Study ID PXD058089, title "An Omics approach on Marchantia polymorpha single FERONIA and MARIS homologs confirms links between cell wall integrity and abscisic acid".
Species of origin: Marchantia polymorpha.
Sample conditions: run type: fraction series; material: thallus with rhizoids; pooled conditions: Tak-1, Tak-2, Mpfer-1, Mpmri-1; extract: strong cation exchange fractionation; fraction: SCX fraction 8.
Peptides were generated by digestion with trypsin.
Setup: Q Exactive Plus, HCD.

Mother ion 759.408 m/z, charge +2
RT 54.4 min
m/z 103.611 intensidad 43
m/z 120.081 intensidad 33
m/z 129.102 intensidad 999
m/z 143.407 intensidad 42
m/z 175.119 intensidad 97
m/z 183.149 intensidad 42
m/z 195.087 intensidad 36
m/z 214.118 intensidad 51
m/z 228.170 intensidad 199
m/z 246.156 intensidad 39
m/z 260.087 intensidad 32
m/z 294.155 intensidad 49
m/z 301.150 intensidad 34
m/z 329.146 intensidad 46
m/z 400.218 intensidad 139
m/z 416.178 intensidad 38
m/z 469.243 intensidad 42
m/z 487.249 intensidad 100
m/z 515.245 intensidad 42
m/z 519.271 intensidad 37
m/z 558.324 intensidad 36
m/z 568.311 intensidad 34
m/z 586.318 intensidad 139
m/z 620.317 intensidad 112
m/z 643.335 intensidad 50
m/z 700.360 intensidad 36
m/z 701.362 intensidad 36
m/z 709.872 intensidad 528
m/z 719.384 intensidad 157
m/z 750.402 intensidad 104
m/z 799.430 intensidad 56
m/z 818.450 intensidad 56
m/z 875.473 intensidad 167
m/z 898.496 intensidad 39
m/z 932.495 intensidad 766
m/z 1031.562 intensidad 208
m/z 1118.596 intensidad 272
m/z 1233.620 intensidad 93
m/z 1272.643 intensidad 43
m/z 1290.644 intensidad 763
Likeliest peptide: VKGDSVGGVVTC(+57.02)IAR
Est. probability: 99%
Other possibilities: none in contention
Molecular formula: C63H112N20O21S
Share of listed intensity explained: 76%
Cleavages seen: 13 of 14
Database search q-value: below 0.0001
Precursor neutral mass: 1516.801 Da
Residues the ladder does not order: C12-I13
Marked peaks:
175.119	y1
246.156	y2
519.271	y4
620.317	y5
719.384	y6
818.450	y7
875.473	y8
932.495	y9
1031.562	y10
1118.596	y11
1233.620	y12
1290.644	y13
709.872	y14^2
228.170	b2
400.218	b4
487.249	b5
586.318	b6
643.335	b7
700.360	b8
799.430	b9
898.496	b10
701.362	y14-NH3^2
469.243	b5-H2O
568.311	b6-H2O
558.324	a6
750.402	precursor-H2O^2
214.118	int VGG
260.087	int GDS
301.150	int KGD